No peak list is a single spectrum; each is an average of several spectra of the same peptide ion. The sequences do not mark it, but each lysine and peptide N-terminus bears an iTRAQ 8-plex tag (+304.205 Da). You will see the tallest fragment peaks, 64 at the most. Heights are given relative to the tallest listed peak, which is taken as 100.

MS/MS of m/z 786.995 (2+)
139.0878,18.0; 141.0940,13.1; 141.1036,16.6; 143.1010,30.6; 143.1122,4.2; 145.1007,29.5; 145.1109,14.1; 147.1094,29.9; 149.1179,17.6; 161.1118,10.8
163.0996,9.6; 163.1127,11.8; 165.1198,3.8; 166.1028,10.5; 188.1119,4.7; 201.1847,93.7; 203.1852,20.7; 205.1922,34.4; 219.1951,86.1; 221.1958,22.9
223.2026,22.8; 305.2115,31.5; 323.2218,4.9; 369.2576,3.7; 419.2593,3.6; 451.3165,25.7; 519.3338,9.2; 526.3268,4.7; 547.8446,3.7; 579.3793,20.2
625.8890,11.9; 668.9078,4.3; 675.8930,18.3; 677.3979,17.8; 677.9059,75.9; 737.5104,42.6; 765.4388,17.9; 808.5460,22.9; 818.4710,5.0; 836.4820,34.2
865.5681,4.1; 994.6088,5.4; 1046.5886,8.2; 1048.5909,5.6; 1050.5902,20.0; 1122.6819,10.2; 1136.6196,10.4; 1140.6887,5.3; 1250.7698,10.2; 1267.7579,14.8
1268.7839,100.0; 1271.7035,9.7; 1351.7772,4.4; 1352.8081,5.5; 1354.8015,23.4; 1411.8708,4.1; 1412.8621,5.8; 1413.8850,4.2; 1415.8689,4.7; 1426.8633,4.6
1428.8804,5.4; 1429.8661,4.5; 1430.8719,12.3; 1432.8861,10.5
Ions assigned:
- cleaved tag, 305.2115
- y1, 451.3165
- b5++, 526.3268
- y3, 579.3793
- b1, 737.5104
- y5, 765.4388
- b2, 808.5460
- y6-H2O, 818.4710
- y6, 836.4820
- b3, 865.5681
- b4, 994.6088
- b6, 1122.6819
Plausible peptides:
  KAGEGAK (secure, 99%)
Mods: only the fixed ones
Calculated monoisotopic mass: 1571.9763 Da
Bonds covered: 6 of 6
Residues the ladder does not order: none

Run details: The sample was prepared from Escherichia coli. How were the ions fragmented? By HCD.